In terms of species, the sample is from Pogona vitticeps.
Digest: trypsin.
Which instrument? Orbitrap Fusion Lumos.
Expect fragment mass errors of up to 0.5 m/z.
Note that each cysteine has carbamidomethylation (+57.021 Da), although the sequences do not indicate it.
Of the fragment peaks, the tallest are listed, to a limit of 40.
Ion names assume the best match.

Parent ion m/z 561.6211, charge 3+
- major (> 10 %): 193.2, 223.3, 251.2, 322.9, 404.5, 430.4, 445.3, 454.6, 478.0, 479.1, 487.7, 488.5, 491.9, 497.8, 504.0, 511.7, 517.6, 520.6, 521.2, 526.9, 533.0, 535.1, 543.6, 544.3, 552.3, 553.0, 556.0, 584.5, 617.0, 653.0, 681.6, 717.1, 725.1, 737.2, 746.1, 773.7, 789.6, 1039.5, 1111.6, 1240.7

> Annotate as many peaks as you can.
746.1: b12^2+ | 526.9: b13^3+ | 556.0: p-18^3+ | 497.8: b12^3+ | 454.6: b11^3+ | 681.6: b11^2+ | 322.9: b5^2+ | 789.6: b13^2+ | 1039.5: y9 | 533.0: b8^2+ | 717.1: y12^2+ | 251.2: b2 | 193.2: y2 | 773.7: y13^2+ | 404.5: b6^2+ | 223.3: a2 | 520.6: y9^2+ | 617.0: b10^2+ | 584.5: y10^2+ | 653.0: y11^2+ | 737.2: b12-18^2+

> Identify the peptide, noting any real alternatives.
1. HIKHKYEKPAEESS 0.99

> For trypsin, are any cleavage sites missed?
2, located after K3 and K5.

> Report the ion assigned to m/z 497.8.
m/z: 497.8 | Ion: b12^3+ | Description: the first 12 residues (HIKHKYEKPAEE), charge 3+

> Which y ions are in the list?
y2, y9, y10, y11, y12 and y13.